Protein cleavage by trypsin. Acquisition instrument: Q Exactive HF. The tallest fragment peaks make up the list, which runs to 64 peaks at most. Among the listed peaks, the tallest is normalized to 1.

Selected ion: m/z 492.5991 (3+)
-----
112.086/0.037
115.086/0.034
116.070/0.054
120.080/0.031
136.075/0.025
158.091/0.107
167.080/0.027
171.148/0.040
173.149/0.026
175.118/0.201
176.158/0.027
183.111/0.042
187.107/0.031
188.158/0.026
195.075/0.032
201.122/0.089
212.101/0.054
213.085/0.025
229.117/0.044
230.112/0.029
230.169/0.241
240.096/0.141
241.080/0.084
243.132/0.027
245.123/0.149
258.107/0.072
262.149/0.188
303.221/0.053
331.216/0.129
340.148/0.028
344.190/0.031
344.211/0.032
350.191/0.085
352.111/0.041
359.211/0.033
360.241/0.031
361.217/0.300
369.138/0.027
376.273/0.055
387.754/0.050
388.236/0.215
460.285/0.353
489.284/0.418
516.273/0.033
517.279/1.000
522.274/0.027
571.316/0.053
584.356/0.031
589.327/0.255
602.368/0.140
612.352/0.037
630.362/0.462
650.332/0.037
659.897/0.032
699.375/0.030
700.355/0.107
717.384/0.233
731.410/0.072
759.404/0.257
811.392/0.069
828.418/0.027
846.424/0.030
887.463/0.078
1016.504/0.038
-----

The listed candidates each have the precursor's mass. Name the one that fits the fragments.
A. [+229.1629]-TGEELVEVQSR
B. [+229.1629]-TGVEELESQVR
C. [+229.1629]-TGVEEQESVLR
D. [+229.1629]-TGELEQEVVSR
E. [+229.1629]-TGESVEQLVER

Candidate D. Matches among the b and y ions: 8 for A, 5 for B, 4 for C, 14 for D and 4 for E.

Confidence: very high
Fragment ions:
R-NH3 immonium: 112.086
y1-NH3: 158.091
y1: 175.118
int(VS): 187.107
int(EV-CO): 201.122
int(EV): 229.117
int(EQ-CO): 230.112
whole tag: 230.169
int(EQ-H2O): 240.096
int(EL): 243.132
y2-NH3: 245.123
int(EQ): 258.107
y2: 262.149
a1: 303.221
b1: 331.216
y3-NH3: 344.190
y6-H2O(2+): 350.191
a2: 360.241
y3: 361.217
b2: 388.236
y4: 460.285
a3: 489.284
b3: 517.279
y5-H2O: 571.316
y5: 589.327
a4: 602.368
b4-H2O: 612.352
b4: 630.362
y6-H2O: 699.375
y6-NH3: 700.355
y6: 717.384
a5: 731.410
b5: 759.404
y7-H2O: 828.418
y7: 846.424
b6: 887.463
b7: 1016.504